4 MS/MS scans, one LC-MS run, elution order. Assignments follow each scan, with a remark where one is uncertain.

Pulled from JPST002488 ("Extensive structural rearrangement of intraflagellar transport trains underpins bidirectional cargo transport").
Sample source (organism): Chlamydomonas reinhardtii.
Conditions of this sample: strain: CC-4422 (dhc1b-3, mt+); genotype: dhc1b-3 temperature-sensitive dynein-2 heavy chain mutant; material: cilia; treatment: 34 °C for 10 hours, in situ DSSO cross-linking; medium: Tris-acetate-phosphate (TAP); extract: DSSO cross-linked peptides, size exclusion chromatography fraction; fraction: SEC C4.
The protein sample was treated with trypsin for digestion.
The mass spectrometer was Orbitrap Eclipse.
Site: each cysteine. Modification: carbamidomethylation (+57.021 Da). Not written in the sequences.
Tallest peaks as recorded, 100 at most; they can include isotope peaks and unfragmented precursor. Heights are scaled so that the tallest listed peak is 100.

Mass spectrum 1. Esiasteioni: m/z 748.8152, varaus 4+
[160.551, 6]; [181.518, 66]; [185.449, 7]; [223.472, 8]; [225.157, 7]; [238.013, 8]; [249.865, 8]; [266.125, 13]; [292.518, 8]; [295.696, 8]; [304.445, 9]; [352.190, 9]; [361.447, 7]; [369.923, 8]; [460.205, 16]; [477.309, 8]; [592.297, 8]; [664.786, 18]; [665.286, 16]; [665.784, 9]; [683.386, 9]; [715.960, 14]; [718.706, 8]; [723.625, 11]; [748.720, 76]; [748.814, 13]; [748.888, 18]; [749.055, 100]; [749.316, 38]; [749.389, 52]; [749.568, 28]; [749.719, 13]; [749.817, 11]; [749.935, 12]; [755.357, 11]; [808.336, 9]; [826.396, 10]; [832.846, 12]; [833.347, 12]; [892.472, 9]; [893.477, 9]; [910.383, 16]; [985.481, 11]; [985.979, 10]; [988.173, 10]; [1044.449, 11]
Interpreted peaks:
  266.125 b(3)
  592.297 y(6)
  664.786 y(13)^2
  665.286 y(13)^2+i
  665.784 y(13)^2+2i
  748.814 precursor^4
  755.357 y(7)
  826.396 y(8)
  832.846 b(15)^2
  833.347 b(15)^2+i
Top hit: GHAAPNNGEYHYHSEPGMGCAYTDTAGK 0.60

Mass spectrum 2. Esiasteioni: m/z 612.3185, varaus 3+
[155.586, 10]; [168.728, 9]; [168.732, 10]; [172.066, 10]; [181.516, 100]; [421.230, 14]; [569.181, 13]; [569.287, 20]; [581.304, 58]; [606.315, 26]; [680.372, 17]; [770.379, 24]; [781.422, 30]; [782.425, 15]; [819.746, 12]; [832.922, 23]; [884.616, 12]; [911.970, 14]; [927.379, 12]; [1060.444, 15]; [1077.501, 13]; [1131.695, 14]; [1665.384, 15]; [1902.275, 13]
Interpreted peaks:
  569.287 b(12)-H2O^2
  581.304 y(5)
  606.315 precursor-H2O^3
  680.372 y(6)
  770.379 b(8)
  781.422 y(7)
  782.425 y(7)+i
  832.922 y(16)^2
Top hit: VAAERGEGVGQTVGYSVR 0.90
Mods: none
Precursor error: +0.2 ppm
Organism: Chlamydomonas reinhardtii
Order not fixed by the main ion series: V1-A2, A3-G8, V9-Q11, G14-R18

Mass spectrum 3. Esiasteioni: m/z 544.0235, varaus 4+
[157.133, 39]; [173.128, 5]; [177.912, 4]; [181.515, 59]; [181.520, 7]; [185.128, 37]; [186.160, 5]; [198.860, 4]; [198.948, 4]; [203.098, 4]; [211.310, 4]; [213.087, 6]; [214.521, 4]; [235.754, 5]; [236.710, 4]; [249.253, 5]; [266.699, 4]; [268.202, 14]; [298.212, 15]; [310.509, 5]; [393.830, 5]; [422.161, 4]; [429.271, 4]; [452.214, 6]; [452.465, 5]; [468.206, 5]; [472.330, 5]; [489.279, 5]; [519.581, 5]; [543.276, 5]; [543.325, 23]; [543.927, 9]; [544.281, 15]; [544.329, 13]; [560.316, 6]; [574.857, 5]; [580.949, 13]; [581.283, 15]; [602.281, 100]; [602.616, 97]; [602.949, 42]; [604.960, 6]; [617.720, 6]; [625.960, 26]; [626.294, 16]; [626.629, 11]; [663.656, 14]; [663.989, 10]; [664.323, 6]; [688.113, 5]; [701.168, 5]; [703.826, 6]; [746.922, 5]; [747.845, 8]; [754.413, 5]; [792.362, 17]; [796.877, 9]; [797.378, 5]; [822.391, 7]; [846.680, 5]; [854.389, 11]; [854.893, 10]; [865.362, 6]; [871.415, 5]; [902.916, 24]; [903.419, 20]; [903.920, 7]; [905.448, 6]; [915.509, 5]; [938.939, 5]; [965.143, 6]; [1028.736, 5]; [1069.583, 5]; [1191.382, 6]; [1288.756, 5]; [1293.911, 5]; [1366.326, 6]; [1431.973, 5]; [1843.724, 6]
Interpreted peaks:
  157.133 a(2)
  185.128 b(2)
  213.087 internal PD
  298.212 b(3)
  489.279 y(4)
  560.316 y(5)
  602.281 y(16)^3
  602.616 y(16)^3+i
  602.949 y(16)^3+2i
  625.960 y(17)^3
  626.294 y(17)^3+i
  626.629 y(17)^3+2i
  663.656 y(18)^3
  663.989 y(18)^3+i
  664.323 y(18)^3+2i
  703.826 y(12)^2
  796.877 y(14)^2
  797.378 y(14)^2+i
  822.391 y(15)-CH4SO^2
  854.389 y(15)^2
  854.893 y(15)^2+i
  902.916 y(16)^2
  903.419 y(16)^2+i
  903.920 y(16)^2+2i
Top hit: ALLAPDVSNHFTAM[+15.9949]EADKAR 0.90
Mods: oxidation on M14
Precursor error: +0.7 ppm
Organism: Chlamydomonas reinhardtii
Order not fixed by the main ion series: A1-L2, V7-S8, N9-E15, D17-R20

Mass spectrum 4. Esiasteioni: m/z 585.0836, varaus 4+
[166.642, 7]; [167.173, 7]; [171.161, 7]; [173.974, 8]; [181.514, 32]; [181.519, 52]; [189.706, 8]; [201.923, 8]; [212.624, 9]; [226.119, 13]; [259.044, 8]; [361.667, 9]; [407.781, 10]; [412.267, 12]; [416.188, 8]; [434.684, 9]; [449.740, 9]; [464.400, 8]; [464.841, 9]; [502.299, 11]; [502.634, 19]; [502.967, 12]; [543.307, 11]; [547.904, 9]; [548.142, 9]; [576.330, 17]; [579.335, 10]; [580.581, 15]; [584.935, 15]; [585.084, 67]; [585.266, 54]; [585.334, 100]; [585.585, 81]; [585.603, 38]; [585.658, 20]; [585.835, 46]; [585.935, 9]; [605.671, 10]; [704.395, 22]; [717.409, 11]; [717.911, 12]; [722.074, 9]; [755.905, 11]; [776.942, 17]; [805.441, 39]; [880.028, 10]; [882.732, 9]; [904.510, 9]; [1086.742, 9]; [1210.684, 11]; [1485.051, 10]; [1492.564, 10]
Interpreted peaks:
  412.267 b(4)
  543.307 b(5)
  579.335 b(10)^2
  580.581 precursor-H2O^4
  585.084 precursor^4
  585.334 precursor^4+i
  585.585 precursor^4+2i
  585.835 precursor^4+3i
  704.395 y(6)
  717.409 b(12)^2
  717.911 b(12)^2+i
  776.942 y(13)^2
  805.441 y(7)
  904.510 y(8)
Top hit: RLAAMNKPFKYIVTTNLTQK 0.90
Mods: none
Precursor error: +0.6 ppm
Organism: Chlamydomonas reinhardtii
Order not fixed by the main ion series: R1-A4, N6-K7, P8-K10, Y11-I12, T15-K20